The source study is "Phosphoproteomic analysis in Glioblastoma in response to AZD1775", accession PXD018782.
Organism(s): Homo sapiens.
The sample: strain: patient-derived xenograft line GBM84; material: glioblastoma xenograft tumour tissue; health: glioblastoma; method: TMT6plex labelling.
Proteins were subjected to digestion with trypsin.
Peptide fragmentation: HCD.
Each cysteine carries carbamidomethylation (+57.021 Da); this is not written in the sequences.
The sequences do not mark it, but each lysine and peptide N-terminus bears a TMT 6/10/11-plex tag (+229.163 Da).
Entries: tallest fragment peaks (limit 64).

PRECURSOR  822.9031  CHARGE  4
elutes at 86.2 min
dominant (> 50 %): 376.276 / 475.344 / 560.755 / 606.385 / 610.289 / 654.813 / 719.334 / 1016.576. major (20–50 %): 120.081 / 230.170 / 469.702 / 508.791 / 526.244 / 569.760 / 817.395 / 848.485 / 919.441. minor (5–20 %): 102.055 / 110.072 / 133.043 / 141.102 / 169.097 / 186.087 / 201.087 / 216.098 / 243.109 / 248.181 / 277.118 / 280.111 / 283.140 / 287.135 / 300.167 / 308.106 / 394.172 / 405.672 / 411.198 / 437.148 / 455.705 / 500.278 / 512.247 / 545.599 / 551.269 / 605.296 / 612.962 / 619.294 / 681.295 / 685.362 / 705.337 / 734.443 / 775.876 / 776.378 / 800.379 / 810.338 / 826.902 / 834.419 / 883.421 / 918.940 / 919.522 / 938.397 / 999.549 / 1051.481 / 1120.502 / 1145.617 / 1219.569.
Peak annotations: 376.276 (y1 +K); 475.344 (y2 +V); 606.385 (y3 +M); 734.443 (y4 +Q); 848.485 (y5 +N); 919.522 (y6 +A); 1016.576 (y7 +P); 508.791 (y7(2+)); 1145.617 (y8 +E); 681.295 (b3 +AY[Phospho]H); 810.338 (b4 +E); 405.672 (b4(2+)); 938.397 (b5 +Q); 469.702 (b5(2+)); 1051.481 (b6 +L); 526.244 (b6(2+)); 569.760 (b7(2+) +S); 619.294 (b8(2+) +V); 654.813 (b9(2+) +A); 719.334 (b10(2+) +E); 775.876 (b11(2+) +I); 883.421 (b13(2+) +TN); 918.940 (b14(2+) +A); 999.549 (y7-17); 500.278 (y7-17(2+)); 1120.502 (b7-18); 560.755 (b7-18(2+)); 1219.569 (b8-18); 610.289 (b8-18(2+)); 817.395 (b12-18(2+)); 141.102 (int. PA-28); 169.097 (int. PA); 186.087 (int. NA); 201.087 (int. AE); 216.098 (int. TN); 243.109 (int. NQ); 277.118 (int. FE); 280.111 (int. CF-28); 283.140 (int. PAN); 287.135 (int. TNA); 308.106 (int. CF); 411.198 (int. PANQ); 437.148 (int. CFE); 102.055 (imm E); 110.072 (imm H); 120.081 (imm F); 133.043 (imm C(cam)); 230.170 (whole tag); 776.378 (b11(2+) M+1); 919.441 (b14(2+) M+1)
Possible sequences:
#1 AY[Phospho]HEQLSVAEITNACFEPANQMVK - secure, 99%
Modified residues: phosphorylation on Y2 | Calculated monoisotopic mass: 3287.5762 Da | Precursor error: +2.2 ppm | Order not shown by the fragments: A1-H3, T12-N13, C15-F16